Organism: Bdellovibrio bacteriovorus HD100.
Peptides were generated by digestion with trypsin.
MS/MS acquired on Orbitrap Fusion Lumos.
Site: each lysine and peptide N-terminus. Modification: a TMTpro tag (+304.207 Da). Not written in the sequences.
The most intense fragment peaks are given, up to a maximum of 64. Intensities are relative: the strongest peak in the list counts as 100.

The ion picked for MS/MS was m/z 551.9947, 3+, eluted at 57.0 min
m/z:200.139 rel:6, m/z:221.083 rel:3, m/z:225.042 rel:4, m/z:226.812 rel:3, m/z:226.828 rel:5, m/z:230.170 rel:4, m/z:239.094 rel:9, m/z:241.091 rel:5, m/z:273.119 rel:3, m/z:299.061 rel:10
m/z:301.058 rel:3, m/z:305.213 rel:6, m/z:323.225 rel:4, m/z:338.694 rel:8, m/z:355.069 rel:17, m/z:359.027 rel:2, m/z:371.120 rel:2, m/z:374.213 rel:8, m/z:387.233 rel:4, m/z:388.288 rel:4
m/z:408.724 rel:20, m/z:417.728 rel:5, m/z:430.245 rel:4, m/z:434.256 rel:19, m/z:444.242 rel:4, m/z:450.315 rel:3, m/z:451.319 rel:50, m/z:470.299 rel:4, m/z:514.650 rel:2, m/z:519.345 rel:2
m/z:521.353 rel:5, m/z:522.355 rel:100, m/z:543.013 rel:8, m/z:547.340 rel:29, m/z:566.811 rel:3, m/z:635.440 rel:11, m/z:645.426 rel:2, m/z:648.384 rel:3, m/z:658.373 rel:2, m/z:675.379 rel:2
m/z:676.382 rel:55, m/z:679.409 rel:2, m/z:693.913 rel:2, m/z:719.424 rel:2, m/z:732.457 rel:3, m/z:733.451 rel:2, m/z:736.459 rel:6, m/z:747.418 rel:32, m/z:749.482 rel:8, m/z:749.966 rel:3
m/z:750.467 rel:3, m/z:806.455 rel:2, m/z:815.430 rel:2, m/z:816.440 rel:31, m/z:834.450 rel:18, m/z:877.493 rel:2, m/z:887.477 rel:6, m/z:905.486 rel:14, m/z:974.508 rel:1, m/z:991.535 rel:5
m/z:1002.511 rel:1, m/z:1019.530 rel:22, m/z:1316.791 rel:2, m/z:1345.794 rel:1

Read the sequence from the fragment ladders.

A precursor at m/z 551.9947 with charge 3+ means a neutral mass of 1652.962 Da.

y series | from C-terminus | start H2O + H+ (19.018):
y1 451.319: +432.301 = K(+304.21)
y2 522.355: +71.036 = A
y3 635.440: +113.085 = L/I
y4 749.482: +114.042 = N
How far from the last y ion to MH+? 904.49 = residues not identified by this step

Beginning at a proton (1.007), read the b ions from the N-terminus:
b1 434.256: +433.249 = E with the terminal +304.21
b2 547.340: +113.084 = L/I
b3 676.382: +129.042 = E
b4 747.418: +71.036 = A
b5 834.450: +87.032 = S
b6 905.486: +71.036 = A
b7 1019.530: +114.044 = N
The gap from the last b ion to the whole peptide (MH+, less water) is 616.43, which corresponds to residues not identified by this step

Matched to ELEASANIAK, 1652.959 Da calc. The masses do not tell L from I, so that choice is not read from the ladders.

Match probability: 0.99
Fragment ions:
| m/z | ion |
|---|---|
| 273.119 | internal-SAN |
| 305.213 | intact tag |
| 434.256 | b1 |
| 451.319 | y1 |
| 519.345 | a2 |
| 522.355 | y2 |
| 547.340 | b2 |
| 635.440 | y3 |
| 648.384 | a3 |
| 658.373 | b3-H2O |
| 676.382 | b3 |
| 719.424 | a4 |
| 732.457 | y4-NH3 |
| 747.418 | b4 |
| 749.482 | y4 |
| 806.455 | a5 |
| 816.440 | b5-H2O |
| 834.450 | b5 |
| 877.493 | a6 |
| 887.477 | b6-H2O |
| 905.486 | b6 |
| 991.535 | a7 |
| 1002.511 | b7-NH3 |
| 1019.530 | b7 |